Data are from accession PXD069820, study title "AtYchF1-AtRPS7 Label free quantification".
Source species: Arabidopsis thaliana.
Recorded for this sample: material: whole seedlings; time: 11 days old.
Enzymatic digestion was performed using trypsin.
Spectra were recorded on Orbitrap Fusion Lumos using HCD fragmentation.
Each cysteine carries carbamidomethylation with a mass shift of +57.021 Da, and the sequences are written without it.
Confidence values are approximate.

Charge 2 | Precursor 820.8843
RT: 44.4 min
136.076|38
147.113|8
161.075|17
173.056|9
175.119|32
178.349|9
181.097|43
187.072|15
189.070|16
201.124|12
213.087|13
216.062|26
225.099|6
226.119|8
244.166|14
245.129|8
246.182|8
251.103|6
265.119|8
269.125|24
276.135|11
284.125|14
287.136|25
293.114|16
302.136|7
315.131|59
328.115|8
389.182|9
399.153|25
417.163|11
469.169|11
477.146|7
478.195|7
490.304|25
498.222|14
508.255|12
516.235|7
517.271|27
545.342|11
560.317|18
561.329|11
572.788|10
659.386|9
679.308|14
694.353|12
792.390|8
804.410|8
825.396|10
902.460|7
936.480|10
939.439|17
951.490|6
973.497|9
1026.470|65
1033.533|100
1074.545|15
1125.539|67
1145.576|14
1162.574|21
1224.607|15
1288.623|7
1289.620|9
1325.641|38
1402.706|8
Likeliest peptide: ADETVVSNMSVAFDR
Posterior probability: 99%
Modifications: none | Theoretical neutral mass: 1639.7512 Da | Error: +1.7 ppm | Explained intensity: 27% | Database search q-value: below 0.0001 | Residues whose order the peaks leave open: A1-D2, E3-T4, S10-V11, A12-D14
Interpreted peaks: 175.119: y1+ | 508.255: y4+ | 694.353: y6+ | 825.396: y7+ | 939.439: y8+ | 1026.470: y9+ | 1125.539: y10+ | 1224.607: y11+ | 187.072: b2+ | 417.163: b4+ | 516.235: b5+ | 399.153: b4-H2O+ | 498.222: b5-H2O+
Probably mixed in: DYSMATADVVDAEVR (2+, m/z 821.38): 902.460: y8+ | 973.497: y9+ | 1074.545: y10+ | 1145.576: y11+